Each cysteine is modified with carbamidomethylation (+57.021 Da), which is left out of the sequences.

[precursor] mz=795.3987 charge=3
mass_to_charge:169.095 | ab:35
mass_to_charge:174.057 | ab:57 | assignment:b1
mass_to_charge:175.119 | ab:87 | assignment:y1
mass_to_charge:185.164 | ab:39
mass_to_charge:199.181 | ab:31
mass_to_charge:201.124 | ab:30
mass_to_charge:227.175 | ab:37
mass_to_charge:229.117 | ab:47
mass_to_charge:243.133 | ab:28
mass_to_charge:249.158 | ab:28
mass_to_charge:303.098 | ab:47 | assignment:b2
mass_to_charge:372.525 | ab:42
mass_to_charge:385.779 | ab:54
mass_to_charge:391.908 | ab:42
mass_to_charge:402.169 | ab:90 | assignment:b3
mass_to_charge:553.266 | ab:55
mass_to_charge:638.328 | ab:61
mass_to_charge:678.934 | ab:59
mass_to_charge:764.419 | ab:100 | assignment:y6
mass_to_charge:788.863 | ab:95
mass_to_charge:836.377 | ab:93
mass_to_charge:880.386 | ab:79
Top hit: [Acetyl]-MEVITIPALSDNYMYVVIDR (good, 90%)
Calculated mass: 2383.1804 Da | Error: -2.6 ppm | Share of listed intensity explained: 31% | Backbone bonds with an ion: 5 of 19 | Species: Schistosoma mansoni

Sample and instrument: The sample originates from Schistosoma mansoni. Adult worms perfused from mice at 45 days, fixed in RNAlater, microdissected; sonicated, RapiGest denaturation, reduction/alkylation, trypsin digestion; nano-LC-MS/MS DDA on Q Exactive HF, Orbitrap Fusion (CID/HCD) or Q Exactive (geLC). Sample details: material: male posterior third (back end); time: adult, 45 days after mouse infection; sex: male. Protein cleavage by trypsin.